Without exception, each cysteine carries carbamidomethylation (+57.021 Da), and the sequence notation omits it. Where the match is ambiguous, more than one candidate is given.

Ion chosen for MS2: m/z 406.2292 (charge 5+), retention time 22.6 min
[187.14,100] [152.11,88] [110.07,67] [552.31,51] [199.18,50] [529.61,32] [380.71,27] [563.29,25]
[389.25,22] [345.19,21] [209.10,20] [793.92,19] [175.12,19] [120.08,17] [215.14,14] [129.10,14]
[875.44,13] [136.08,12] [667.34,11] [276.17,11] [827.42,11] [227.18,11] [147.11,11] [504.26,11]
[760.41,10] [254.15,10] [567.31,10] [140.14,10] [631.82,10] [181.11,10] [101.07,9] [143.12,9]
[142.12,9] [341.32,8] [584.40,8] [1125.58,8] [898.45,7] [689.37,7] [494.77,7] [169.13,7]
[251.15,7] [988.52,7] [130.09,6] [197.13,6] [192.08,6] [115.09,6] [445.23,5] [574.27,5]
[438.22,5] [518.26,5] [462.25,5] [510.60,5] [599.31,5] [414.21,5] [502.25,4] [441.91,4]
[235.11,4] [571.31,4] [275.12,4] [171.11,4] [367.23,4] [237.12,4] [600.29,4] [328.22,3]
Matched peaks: 175.12 y(1) +R; 276.17 y(2) +T; 389.25 y(3) +I; 552.31 y(4) +Y; 689.37 y(5) +H; 345.19 y(5)++; 760.41 y(6) +A; 380.71 y(6)++; 875.44 y(7) +D; 438.22 y(7)++; 988.52 y(8) +L; 494.77 y(8)++; 1125.58 y(9) +H; 563.29 y(9)++; 631.82 y(10)++ +H; 667.34 y(11)++ +A; 445.23 y(11)+++; 510.60 y(12)+++ +K[+68.0262]; 793.92 y(13)++ +G; 529.61 y(13)+++; 567.31 y(14)+++ +L; 227.18 b(2) +LI; 328.22 b(3) +T; 199.18 a(2); 143.12 internal LG-CO; 171.11 internal LG; 181.11 internal AH-CO; 187.14 internal IT-CO; 197.13 internal IT-H2O; 209.10 internal AH; 215.14 internal IT; 251.15 internal HL; 254.15 internal GK[+68.0262]; 275.12 internal HH; 367.23 internal LGK[+68.0262]; 414.21 internal HYI; 462.25 internal GK[+68.0262]AH; 110.07 imm H; 136.08 imm Y
Match: LITLGK[+68.0262]AHHLDAHYITR, probability 99%
Modifications: crotonylation on K6
Error: -0.8 ppm
Intensity explained: 71%
Bonds covered: 15 of 16
Protein match: Bifunctional chorismate mutase/prephenate dehydratase (pheA, P0A9J9)
Measured neutral mass: 2026.110 Da
Order not fixed by the main ion series: none

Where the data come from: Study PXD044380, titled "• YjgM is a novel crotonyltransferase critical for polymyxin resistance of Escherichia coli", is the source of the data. Organism(s): Escherichia coli. Whole-cell protein digested with trypsin; crotonyl-lysine peptides enriched with anti-crotonyl resin; nanoLC on a 15 cm C18 column with a 40 min gradient; NSI Q Exactive Plus MS/MS. Sample conditions: material: whole-cell protein; genotype: wild type; extract: crotonyl-lysine peptide enrichment. Protein cleavage by trypsin. Precursors were fragmented using HCD.